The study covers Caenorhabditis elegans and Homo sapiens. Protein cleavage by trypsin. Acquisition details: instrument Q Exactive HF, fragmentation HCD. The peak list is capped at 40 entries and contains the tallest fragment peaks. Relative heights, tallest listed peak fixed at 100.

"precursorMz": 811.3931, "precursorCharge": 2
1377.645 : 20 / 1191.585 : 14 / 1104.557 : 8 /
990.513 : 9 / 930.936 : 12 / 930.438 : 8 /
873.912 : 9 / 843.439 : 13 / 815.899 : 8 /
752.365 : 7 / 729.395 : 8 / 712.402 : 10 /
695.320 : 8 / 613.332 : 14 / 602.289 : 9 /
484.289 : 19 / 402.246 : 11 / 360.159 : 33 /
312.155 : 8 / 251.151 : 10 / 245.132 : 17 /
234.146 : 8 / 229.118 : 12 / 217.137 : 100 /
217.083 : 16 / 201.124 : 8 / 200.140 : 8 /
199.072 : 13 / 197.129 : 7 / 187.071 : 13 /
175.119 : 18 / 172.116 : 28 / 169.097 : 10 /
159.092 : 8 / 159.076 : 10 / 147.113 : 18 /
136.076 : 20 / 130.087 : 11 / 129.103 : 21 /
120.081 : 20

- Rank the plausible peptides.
  MIDASNFMVEHLSK
How sure: high, 99%
Close rivals: none in contention

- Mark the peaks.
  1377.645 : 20 y12 / 1191.585 : 14 y10 / 1104.557 : 8 y9 /
990.513 : 9 y8 / 930.936 : 12 ? / 930.438 : 8 ? /
873.912 : 9 ? / 843.439 : 13 y7 / 815.899 : 8 ? /
752.365 : 7 ? / 729.395 : 8 ? / 712.402 : 10 y6 /
695.320 : 8 ? / 613.332 : 14 y5 / 602.289 : 9 ? /
484.289 : 19 y4 / 402.246 : 11 ? / 360.159 : 33 b3 /
312.155 : 8 ? / 251.151 : 10 internal HL / 245.132 : 17 b2 /
234.146 : 8 y2 / 229.118 : 12 internal ID / 217.137 : 100 a2 /
217.083 : 16 ? / 201.124 : 8 internal LS / 200.140 : 8 ? /
199.072 : 13 ? / 197.129 : 7 ? / 187.071 : 13 internal DA /
175.119 : 18 ? / 172.116 : 28 ? / 169.097 : 10 ? /
159.092 : 8 ? / 159.076 : 10 internal AS / 147.113 : 18 y1 /
136.076 : 20 ? / 130.087 : 11 y1-NH3 / 129.103 : 21 y1-H2O /
120.081 : 20 Imm-F

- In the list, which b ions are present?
  b2 and b3.